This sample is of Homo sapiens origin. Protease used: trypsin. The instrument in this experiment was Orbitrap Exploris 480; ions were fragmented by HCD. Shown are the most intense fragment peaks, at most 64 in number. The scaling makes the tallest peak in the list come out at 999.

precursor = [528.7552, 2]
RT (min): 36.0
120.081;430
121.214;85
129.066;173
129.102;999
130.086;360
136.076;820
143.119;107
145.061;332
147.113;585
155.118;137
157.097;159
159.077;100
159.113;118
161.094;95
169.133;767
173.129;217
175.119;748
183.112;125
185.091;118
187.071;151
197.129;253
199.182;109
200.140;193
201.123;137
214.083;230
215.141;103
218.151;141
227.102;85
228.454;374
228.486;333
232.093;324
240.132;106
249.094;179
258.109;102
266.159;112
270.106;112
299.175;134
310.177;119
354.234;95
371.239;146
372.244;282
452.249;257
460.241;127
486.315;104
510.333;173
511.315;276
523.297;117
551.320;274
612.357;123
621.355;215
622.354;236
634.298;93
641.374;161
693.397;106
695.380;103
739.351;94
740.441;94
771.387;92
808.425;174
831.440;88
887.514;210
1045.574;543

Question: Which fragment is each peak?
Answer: 147.11 = y1; 218.15 = y2; 452.25 = y4; 551.32 = y5; 622.35 = y6; 693.40 = y7; 808.43 = y8; 249.09 = b2; 129.10 = y1-H2O; 130.09 = y1-NH3; 200.14 = y2-H2O; 201.12 = y2-NH3; 185.09 = b2-CH4SO; 258.11 = int. DAA; 120.08 = imm F

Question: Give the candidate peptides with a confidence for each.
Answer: M[Oxidation]TDAAVSFAK
Probability correct: 0.99
Likely also present: SGSLPVGTFVQTHKK, 3+, precursor 529.29. Ions: 145.06 = b2; 232.09 = b3; 641.37 = y5; 740.44 = y6; 887.51 = y7